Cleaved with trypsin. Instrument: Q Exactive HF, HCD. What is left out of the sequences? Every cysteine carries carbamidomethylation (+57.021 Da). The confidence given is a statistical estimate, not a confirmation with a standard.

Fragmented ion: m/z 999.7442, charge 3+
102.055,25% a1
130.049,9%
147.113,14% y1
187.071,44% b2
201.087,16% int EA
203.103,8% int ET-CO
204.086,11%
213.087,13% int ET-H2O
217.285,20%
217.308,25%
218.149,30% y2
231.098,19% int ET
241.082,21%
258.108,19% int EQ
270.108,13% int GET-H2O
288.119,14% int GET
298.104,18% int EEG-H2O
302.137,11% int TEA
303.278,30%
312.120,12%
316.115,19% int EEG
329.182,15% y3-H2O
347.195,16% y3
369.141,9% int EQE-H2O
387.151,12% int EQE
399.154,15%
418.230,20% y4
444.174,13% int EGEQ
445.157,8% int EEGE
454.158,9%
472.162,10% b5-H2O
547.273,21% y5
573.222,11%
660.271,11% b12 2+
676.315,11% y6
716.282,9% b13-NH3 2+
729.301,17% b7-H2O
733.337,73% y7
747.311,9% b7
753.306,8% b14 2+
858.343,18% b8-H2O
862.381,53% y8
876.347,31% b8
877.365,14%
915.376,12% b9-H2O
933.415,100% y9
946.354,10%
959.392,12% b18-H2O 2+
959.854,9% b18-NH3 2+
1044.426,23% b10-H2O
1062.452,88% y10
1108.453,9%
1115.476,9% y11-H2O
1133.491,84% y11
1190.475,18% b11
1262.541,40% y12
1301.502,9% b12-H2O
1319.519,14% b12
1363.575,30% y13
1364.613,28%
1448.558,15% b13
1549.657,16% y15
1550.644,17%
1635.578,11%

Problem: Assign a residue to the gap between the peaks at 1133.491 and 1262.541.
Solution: The gap comes to 129.050. The residue that fits is glutamate (E), residue mass 129.043.

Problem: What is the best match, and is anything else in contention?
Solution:
* EGSSEKEEGEQEEGETEAEAEGEEAEAK (99%)

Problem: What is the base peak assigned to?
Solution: m/z 933.415 is due to y9, that is, the last 9 residues (AEGEEAEAK), charge 1+.

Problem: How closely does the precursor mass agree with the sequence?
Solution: The m/z calculates to 999.7411, so the error is +3.1 ppm.

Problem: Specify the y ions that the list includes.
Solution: y1, y2, y3, y4, y5, y6, y7, y8, y9, y10, y11, y12, y13 and y15.

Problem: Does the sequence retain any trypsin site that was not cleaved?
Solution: Cleavage was missed after K6, for a total of 1.